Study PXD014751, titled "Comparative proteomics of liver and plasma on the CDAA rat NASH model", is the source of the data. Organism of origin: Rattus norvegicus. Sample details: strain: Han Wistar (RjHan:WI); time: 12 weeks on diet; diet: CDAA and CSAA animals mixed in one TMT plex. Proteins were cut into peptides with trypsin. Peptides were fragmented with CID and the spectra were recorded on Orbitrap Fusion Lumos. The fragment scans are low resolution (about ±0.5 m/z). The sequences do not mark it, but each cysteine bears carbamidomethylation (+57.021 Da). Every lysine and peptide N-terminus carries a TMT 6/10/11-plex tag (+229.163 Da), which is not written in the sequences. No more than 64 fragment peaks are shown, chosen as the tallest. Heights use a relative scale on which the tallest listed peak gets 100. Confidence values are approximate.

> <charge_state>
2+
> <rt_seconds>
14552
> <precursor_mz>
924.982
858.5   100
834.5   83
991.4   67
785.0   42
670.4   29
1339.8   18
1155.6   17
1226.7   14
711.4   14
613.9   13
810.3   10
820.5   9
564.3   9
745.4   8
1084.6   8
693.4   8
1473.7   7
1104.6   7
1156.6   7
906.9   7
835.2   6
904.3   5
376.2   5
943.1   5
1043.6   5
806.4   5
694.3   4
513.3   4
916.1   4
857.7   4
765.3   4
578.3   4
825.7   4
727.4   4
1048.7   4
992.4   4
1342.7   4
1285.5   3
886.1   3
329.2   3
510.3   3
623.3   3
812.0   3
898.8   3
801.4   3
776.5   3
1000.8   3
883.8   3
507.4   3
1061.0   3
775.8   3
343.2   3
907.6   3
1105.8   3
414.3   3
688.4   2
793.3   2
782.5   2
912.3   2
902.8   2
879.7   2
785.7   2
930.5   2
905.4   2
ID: ICELLPEAAINDVY (very strong, 99%)
PTMs: only the fixed ones; Chemical formula: C80[13C]4H134N17[15N]O26S; Protein: Importin subunit beta-1 (Kpnb1, P52296); Protein positions: 434-447; Observed mass: 1847.949 Da; Termini: one end was not made by the enzyme; Residues the ladder does not order: C2-L4, P6-E7, N11-Y14
Assigned peaks: 343.2 b1, 510.3 y4, 623.3 y5, 727.4 b4-H2O, 745.4 b4, 765.3 y7, 858.5 b5, 916.1 p-H2O(2+), 991.4 y9, 992.4 y9 M+1, 1084.6 b7, 1104.6 y10, 1105.8 y10 M+1, 1155.6 b8, 1156.6 b8 M+1, 1226.7 b9, 1339.8 b10